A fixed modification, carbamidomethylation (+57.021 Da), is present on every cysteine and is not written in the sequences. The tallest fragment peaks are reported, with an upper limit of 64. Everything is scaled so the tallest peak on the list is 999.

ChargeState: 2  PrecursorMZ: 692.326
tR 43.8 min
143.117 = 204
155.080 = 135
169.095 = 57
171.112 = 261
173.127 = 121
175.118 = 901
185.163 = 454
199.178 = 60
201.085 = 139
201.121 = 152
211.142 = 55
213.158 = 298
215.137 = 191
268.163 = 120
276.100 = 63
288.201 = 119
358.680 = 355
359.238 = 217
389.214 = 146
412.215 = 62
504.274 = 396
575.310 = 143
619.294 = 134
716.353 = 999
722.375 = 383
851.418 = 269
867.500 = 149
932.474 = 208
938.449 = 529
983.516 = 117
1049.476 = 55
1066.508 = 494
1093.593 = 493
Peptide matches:
- GLM(ox)QSEFTDALR - 0.90
Modifications: oxidation on M3 | Molecular formula: C58H94N16O21S | Intensity explained: 43% | Measured neutral mass: 1382.637 Da
Matched peaks: 175.118 is y1, 288.201 is y2, 359.238 is y3, 575.310 is y5, 722.375 is y6, 851.418 is y7, 938.449 is y8, 1066.508 is y9, 171.112 is b2, 1049.476 is y9-NH3, 143.117 is a2, 276.100 is int. M(ox)Q

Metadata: Recorded for this sample: organism: Homo sapiens; material: dental calculus (ancient). Protein cleavage by trypsin. Instrument of acquisition: Q Exactive HF.